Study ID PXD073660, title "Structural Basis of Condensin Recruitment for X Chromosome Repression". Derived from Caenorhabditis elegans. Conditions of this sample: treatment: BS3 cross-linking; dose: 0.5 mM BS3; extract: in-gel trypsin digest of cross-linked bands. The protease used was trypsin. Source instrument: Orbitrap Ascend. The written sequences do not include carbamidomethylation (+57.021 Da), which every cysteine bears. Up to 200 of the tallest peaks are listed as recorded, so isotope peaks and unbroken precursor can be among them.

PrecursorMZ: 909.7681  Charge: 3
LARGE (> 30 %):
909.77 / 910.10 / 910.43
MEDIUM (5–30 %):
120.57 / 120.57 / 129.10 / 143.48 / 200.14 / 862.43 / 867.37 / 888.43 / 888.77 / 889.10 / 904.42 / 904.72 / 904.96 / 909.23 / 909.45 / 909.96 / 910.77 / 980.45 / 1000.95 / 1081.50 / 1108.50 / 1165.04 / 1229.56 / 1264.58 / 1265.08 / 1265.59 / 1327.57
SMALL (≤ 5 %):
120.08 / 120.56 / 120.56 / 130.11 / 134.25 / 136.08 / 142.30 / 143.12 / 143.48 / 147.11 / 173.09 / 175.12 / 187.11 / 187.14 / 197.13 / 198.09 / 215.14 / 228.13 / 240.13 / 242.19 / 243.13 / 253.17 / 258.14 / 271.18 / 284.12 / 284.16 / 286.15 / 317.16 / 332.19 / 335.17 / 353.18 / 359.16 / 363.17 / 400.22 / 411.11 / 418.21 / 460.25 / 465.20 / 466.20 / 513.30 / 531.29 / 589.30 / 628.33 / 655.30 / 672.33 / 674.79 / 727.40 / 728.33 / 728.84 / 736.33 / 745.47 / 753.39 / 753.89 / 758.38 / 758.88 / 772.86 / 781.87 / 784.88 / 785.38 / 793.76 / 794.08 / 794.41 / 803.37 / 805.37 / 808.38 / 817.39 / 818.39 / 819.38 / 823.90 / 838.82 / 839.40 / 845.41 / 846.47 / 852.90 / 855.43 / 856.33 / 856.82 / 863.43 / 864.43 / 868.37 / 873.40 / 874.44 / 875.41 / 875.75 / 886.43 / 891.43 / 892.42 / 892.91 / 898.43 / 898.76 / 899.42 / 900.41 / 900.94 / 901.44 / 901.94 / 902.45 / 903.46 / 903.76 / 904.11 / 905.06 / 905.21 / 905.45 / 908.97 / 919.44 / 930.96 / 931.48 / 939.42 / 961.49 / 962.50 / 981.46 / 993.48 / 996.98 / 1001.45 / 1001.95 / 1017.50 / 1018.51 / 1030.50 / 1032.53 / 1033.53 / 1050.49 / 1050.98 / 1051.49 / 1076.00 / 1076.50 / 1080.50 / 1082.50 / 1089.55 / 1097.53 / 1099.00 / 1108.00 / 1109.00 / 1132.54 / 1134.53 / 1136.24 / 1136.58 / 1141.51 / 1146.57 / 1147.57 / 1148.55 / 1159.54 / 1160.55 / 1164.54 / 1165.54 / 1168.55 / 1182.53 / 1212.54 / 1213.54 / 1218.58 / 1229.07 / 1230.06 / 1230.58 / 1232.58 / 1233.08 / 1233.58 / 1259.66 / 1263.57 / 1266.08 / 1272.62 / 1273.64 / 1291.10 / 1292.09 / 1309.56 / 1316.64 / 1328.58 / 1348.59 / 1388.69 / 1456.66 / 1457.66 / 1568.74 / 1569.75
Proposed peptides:
#1 AKAELDVSESELKDMTIMM[+15.9949]EQGQK [highly likely, 95%]
Modified residues: oxidation on M19
Elemental formula: C112H191N29O43S3
Calculated monoisotopic mass: 2726.2813 Da
Precursor mass error: +0.4 ppm
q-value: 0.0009
Protein: Chromosome condensation protein dpy-27 (dpy-27, P48996)
Position in protein: 504-527
Observed mass: 2726.282 Da
Order not shown by the fragments: A1-K2, S8-E9, G22-Q23
Fragment assignments:
ion	m/z
y1 +K	147.11
y3 +GQ	332.19
y4 +Q	460.25
y5 +E	589.30
y6 +M[+15.9949]	736.33
y7 +M	867.37
y8 +I	980.45
y9 +T	1081.50
y10 +M	1212.54
y11 +D	1327.57
y12(2+) +K	728.33
y13 +L	1568.74
y13(2+)	784.88
y15(2+) +SE	892.91
y17(2+) +SE	1000.95
y18(2+) +V	1050.49
y19(2+) +D	1108.00
y20(2+) +L	1164.54
y21(2+) +E	1229.07
y22(2+) +A	1264.58
b2 +AK	200.14
b3 +A	271.18
b4 +E	400.22
b5 +L	513.30
b6 +D	628.33
b7 +V	727.40
b10 +SES	1030.50
b11 +E	1159.54
b12 +L	1272.62
b14(2+) +KD	758.38
b15(2+) +M	823.90
b17(2+) +TI	930.96
b20(2+) +MM[+15.9949]E	1134.53
b23(2+) +QGQ	1291.10
y1-H2O	129.10
y2-NH3	258.14
y6-CH4SO	672.33
y7-CH4SO	803.37
y9-CH4SO	1017.50
y11-CH4SO	1263.57
y11-H2O	1309.56
y19-CH4SO(2+)	1076.00
y19-H2O(2+)	1099.00
y20-CH4SO(2+)	1132.54
y22-CH4SO(2+)	1232.58
b3-H2O	253.17
p-CH4SO(3+)	888.43
p-H2O(3+)	903.76
p(3+)	909.77
y1-H2O+i	130.11
y12(2+)+i	728.84
b14(2+)+i	758.88
y13(2+)+i	785.38
y7+i	868.37
p-CH4SO(3+)+i	888.77
p-CH4SO(3+)+2i	889.10
p(3+)+i	910.10
p(3+)+2i	910.43
p(3+)+3i	910.77
y8+i	981.46
y17(2+)+i	1001.45
y9-CH4SO+i	1018.51
y18(2+)+i	1050.98
y18(2+)+2i	1051.49
y19-CH4SO(2+)+i	1076.50
y9+i	1082.50
y19(2+)+i	1108.50
y19(2+)+2i	1109.00
b11+i	1160.55
y20(2+)+i	1165.04
y20(2+)+2i	1165.54
y10+i	1213.54
y21(2+)+i	1229.56
y21(2+)+2i	1230.06
y22-CH4SO(2+)+i	1233.08
y22-CH4SO(2+)+2i	1233.58
y22(2+)+i	1265.08
y22(2+)+2i	1265.59
y22(2+)+3i	1266.08
b12+i	1273.64
y11+i	1328.58
y13+i	1569.75